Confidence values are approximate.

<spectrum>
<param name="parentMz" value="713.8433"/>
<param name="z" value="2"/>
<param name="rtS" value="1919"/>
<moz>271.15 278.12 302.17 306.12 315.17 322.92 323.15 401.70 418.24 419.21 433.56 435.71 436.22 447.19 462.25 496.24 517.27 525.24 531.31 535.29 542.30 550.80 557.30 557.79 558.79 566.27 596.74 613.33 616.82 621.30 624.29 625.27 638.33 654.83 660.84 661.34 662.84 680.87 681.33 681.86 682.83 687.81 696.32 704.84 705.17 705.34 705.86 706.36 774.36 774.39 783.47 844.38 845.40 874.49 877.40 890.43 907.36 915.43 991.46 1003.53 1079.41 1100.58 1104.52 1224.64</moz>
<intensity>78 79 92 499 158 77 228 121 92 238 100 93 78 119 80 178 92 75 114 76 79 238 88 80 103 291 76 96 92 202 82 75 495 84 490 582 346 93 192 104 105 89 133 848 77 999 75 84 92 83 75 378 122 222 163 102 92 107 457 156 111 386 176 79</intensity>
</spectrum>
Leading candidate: [Carbamidomethyl]-QHLFYGQYEGK (moderate); QH[Carbamidomethyl]LFYGQYEGK (very weak)
Precursor neutral mass: 1425.672 Da
Peak assignments (best match):
ion	m/z
b2-NH3	306.12
y3-H2O	315.17
b2	323.15
b3-NH3	419.21
b3	436.22
y4	496.24
b4-NH3	566.27
y10++	621.30
y5	624.29
y6	681.33
p-H2O++	704.84
p-NH3++	705.34
y7	844.38
y8	991.46
y9	1104.52

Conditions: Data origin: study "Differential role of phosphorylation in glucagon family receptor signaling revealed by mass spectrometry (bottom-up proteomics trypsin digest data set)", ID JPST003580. Taxon: Homo sapiens. Sample details: strain: FreeStyle 293-F; material: cells; treatment: vehicle (DMSO); time: 10 min. Proteins were subjected to digestion with trypsin.